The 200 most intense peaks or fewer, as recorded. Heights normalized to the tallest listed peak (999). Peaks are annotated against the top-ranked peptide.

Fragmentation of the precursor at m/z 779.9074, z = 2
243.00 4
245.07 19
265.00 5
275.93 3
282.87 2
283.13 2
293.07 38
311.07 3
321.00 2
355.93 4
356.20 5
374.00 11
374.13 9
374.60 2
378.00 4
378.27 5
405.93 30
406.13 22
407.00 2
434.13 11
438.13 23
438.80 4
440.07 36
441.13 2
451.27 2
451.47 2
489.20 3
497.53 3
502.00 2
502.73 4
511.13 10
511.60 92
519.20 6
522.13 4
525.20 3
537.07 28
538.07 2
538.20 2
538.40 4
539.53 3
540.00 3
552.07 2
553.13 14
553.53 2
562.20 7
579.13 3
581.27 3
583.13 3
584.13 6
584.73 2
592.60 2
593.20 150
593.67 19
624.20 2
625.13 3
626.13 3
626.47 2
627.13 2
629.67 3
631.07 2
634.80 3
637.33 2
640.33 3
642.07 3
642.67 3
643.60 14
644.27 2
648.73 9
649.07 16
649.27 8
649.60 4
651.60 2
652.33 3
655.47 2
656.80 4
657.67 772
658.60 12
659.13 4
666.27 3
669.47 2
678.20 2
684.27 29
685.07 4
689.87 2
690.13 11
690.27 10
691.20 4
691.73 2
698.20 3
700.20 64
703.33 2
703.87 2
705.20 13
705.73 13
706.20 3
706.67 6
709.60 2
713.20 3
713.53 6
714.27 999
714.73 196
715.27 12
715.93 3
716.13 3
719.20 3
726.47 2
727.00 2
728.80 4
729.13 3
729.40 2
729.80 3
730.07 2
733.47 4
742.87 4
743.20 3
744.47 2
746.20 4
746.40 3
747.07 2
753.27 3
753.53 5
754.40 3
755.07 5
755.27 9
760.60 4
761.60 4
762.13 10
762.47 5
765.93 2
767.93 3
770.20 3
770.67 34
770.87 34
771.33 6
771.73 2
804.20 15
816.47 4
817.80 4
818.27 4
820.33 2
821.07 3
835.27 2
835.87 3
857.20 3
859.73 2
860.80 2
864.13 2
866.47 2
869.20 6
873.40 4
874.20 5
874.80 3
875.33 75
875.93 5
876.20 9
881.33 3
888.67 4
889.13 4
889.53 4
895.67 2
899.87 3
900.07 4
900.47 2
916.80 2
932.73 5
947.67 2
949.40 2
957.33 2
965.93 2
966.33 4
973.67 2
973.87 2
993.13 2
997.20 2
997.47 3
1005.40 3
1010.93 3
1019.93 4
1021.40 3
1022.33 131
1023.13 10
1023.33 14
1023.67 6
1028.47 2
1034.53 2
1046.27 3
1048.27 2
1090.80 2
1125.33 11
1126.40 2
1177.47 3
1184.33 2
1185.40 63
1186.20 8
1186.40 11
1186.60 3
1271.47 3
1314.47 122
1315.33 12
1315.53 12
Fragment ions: [(406.13, "a(1)"), (537.07, "y(4)"), (538.07, "y(4) 13C"), (684.27, "y(5)"), (685.07, "y(5) 13C"), (770.67, "p-H2O++"), (875.33, "b(5)"), (1022.33, "b(6)"), (1185.40, "b(7)"), (1186.20, "b(7) 13C"), (1314.47, "b(8)"), (1315.33, "b(8) 13C")]
Top candidate: [+304.2071]-EQQNAFYEIL [90%]
Modifications: a TMTpro tag on the N-terminus
Theoretical neutral mass: 1557.8000 Da
Bonds covered: 4 of 9
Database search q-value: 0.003
From protein: Immunoglobulin G-binding protein A (spa, P38507)
Taxon: Staphylococcus aureus
Measured neutral mass: 1557.800 Da
Residues the ladder does not order: E1-A5

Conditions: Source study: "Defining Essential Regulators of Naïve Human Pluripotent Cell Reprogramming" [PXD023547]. The sample comes from Homo sapiens. Enzyme used for proteolysis: trypsin. Instrument = Orbitrap Fusion Lumos; fragmentation = CID. MS2 resolution: low (0.5 m/z tolerance).